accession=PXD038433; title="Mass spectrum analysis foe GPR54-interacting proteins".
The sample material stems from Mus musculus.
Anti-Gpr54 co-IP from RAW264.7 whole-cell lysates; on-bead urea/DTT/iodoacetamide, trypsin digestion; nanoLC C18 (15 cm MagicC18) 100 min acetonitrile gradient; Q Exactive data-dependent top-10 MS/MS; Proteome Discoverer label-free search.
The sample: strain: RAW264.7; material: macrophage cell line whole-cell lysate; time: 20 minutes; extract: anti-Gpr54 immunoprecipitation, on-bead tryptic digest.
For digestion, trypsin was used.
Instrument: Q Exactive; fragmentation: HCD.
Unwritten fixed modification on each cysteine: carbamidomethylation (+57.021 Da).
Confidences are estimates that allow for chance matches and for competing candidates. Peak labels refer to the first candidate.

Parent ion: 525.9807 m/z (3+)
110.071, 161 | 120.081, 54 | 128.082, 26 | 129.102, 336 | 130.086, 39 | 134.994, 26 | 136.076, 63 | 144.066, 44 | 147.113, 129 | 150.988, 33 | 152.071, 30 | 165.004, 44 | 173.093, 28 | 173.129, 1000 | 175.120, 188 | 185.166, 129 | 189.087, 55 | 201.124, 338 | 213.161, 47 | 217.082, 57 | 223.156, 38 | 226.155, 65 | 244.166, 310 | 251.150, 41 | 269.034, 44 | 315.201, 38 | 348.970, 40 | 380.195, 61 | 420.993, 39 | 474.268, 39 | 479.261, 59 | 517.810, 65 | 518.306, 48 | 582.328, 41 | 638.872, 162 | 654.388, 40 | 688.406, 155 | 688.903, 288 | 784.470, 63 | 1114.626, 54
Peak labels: y1 +K at 147.113, y2 +P at 244.166, y3 +A at 315.201, y7 at 784.470, y9++ +HI at 517.810, y10++ +E at 582.328, y11++ +I at 638.872, y12++ +V at 688.406, b2 +SL at 201.124, y1-H2O at 129.102, y1-NH3 at 130.086, y2-H2O at 226.155, a2 at 173.129, int LV-CO at 185.166, int LV at 213.161, int HI-CO at 223.156, int HI at 251.150, int IEH at 380.195, int VIEH at 479.261, H immonium at 110.071
Sequences that fit:
1) SLVIEHIQVNKAPK: 0.99
Modified residues: none
Formula: C71H122N20O20
Mass error: +3.7 ppm
Explained intensity: 73%
Cleavages seen: 8 of 13
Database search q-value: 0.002
Termini: one end was not made by the enzyme